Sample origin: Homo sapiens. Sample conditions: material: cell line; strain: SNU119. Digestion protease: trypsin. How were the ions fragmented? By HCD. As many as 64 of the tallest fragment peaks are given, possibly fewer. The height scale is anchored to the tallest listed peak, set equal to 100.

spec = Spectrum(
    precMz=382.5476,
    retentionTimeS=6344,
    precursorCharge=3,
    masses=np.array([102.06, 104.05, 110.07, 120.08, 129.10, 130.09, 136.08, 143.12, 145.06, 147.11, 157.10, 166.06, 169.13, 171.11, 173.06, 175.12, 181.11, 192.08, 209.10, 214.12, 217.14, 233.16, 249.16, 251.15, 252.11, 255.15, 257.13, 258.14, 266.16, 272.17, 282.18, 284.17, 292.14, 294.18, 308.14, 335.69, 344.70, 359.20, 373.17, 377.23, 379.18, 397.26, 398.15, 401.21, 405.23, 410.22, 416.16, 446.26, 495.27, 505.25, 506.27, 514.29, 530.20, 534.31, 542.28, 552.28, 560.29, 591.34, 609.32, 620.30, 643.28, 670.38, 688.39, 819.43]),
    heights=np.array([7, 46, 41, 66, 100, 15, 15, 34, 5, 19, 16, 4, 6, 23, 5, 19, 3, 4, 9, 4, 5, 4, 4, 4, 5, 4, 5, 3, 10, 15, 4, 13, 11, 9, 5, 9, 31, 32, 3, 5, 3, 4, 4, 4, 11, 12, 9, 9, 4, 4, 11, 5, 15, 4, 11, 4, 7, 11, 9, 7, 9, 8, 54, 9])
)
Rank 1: (carb)-IGIMPGHIHK (99%)
Mods: carbamylation on the N-terminus
Chemical formula: C51H84N16O12S
Calculated mass: 1144.6175 Da
Precursor mass error: +3.0 ppm
Source protein: Succinate--CoA ligase [ADP/GDP-forming] subunit alpha, mitochondrial (SUCLG1, P53597)
Protein positions: 183-192
Taxon: Homo sapiens
Precursor neutral mass: 1144.621 Da
Explained peaks: 147.11 [y1], 284.17 [y2], 397.26 [y3], 534.31 [y4], 591.34 [y5], 688.39 [y6], 344.70 [y6^2], 819.43 [y7], 410.22 [y7^2], 495.27 [y9^2], 157.10 [b1], 214.12 [b2], 130.09 [y1-17], 266.16 [y2-18], 129.10 [a1], 143.12 [internal GI-28], 171.11 [internal GI], 251.15 [internal HI], 292.14 [internal PGH], 405.23 [internal PGHI], 542.28 [internal PGHIH], 104.05 [M immonium], 110.07 [H immonium]